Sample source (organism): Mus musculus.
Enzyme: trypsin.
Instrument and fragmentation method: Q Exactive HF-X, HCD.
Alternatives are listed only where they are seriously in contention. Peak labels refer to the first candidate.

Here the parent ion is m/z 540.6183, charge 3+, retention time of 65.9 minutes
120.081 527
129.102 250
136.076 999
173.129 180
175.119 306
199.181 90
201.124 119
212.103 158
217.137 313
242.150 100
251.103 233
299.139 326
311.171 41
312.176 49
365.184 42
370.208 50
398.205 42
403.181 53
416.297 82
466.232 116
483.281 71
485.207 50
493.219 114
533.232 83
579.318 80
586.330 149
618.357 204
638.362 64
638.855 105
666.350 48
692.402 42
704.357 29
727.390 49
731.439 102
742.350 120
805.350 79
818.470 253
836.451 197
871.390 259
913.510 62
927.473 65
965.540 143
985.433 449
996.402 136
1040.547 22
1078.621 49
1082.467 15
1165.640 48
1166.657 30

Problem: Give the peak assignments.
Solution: 120.081 is Imm-F | 136.076 is Imm-Y | 173.129 is int SL-CO | 175.119 is y1 | 201.124 is int SL | 299.139 is a2 | 403.181 is int SLSD | 416.297 is y3 | 618.357 is y5 | 638.362 is y11-H2O 2+ | 638.855 is y11-NH3 2+ | 731.439 is y6 | 818.470 is y7 | 871.390 is b7-H2O | 965.540 is y8 | 1078.621 is y9

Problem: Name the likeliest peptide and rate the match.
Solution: YYQSLFSLSDLKR
Probability: 0.99

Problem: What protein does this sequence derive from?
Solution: Ribosomal oxygenase 2 (Riox2, Q8CD15), residues 76 to 88.

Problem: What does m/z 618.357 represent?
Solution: At m/z 618.357: y5, corresponding to the last 5 residues (SDLKR), charge 1+.

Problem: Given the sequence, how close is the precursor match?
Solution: Since the calculated m/z is 540.6191, the error works out to -1.5 ppm.

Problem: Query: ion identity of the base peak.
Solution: m/z 136.076 represents Imm-Y, namely the immonium ion of tyrosine.